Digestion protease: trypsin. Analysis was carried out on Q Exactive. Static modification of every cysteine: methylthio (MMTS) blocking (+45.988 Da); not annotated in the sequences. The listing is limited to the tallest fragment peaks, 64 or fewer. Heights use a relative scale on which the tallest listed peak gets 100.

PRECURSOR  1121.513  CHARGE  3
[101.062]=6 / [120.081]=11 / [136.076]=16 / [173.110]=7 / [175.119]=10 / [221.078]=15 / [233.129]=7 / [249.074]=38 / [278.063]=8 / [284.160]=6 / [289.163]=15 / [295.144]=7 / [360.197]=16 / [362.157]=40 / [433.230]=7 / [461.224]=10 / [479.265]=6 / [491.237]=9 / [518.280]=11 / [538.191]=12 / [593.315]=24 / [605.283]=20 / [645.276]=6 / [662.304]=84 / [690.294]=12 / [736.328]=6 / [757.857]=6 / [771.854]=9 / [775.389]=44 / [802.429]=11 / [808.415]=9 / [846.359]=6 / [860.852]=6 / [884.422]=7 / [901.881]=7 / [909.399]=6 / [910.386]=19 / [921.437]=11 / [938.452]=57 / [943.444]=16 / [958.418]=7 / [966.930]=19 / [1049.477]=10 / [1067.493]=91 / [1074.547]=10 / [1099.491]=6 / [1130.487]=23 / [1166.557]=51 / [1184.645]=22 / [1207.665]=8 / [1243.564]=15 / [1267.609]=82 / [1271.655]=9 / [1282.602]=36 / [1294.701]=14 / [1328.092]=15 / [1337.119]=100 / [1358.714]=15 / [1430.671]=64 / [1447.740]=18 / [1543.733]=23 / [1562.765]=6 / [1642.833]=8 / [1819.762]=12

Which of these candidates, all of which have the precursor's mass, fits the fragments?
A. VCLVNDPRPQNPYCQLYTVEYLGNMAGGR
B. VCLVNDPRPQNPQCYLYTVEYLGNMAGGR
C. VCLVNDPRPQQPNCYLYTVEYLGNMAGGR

Best fit: A
Matched b and y ions: 25 for A, 23 for B and 22 for C.

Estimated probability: 99%
Matched peaks: 136.076 (imm Y) | 175.119 (y1) | 221.078 (a2) | 249.074 (b2) | 278.063 (internal-CQ) | 289.163 (y3) | 360.197 (y4) | 362.157 (b3) | 433.230 (a4) | 461.224 (b4) | 491.237 (y5) | 593.315 (internal-PRPQN) | 605.283 (y6) | 645.276 (y7-NH3) | 662.304 (y7) | 690.294 (b6) | 771.854 (b13^2+) | 775.389 (y8) | 846.359 (b14^2+) | 901.881 (b15-NH3^2+) | 910.386 (b15^2+) | 921.437 (y9-NH3) | 938.452 (y9) | 943.444 (b8) | 958.418 (b16-NH3^2+) | 966.930 (b16^2+) | 1049.477 (y10-H2O) | 1067.493 (y10) | 1166.557 (y11) | 1267.609 (y12) | 1282.602 (b11) | 1337.119 (y23^2+) | 1430.671 (y13) | 1543.733 (y14) | 1819.762 (b15)